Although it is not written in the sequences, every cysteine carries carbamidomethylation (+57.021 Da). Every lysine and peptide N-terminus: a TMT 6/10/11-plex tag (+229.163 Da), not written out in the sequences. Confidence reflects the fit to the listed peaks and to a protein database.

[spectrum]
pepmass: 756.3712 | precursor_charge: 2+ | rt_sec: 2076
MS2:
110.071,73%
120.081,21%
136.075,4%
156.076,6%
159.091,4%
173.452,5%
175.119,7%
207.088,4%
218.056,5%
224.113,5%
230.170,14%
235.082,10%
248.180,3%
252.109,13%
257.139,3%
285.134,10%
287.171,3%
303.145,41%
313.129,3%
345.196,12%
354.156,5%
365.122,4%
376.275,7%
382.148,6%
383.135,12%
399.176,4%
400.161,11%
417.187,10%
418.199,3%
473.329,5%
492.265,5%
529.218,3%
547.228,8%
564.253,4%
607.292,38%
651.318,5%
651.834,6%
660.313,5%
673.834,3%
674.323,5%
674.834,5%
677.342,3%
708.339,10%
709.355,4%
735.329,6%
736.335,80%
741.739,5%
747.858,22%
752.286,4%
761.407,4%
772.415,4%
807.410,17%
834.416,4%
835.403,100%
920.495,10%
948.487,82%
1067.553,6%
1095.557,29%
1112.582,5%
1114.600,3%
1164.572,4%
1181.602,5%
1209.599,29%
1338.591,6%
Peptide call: DFDEVLFNHF, 99%
Modified residues: only the fixed ones
Molecular formula: C69[13C]4H99N14[15N]O20
Calculated mass: 1510.7295 Da
Mass error: -1.1 ppm
Cleavages seen: 9 of 9
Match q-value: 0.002
Neutral mass: 1510.728 Da
Identified fragments:
y2 303.145
y3 417.187
y4 564.253
y5 677.342
b1 345.196
b2 492.265
b3 607.292
b4 736.335
b5 835.403
b6 948.487
b7 1095.557
b8 1209.599
b9++ 673.834
y2-H2O 285.134
y3-H2O 399.176
y3-NH3 400.161
y4-NH3 547.228
y5-NH3 660.313
a4 708.339
a5 807.410
a6 920.495
a8 1181.602
p-NH3++ 747.858
int NH-CO 224.113
int NH 252.109
H immonium 110.071
F immonium 120.081
tag ion 230.170

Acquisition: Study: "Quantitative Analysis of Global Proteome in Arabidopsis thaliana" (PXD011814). Sample organism: Arabidopsis thaliana. Sample conditions: material: seedling. Protease: trypsin. Peptides were fragmented with HCD and the spectra were recorded on Q Exactive.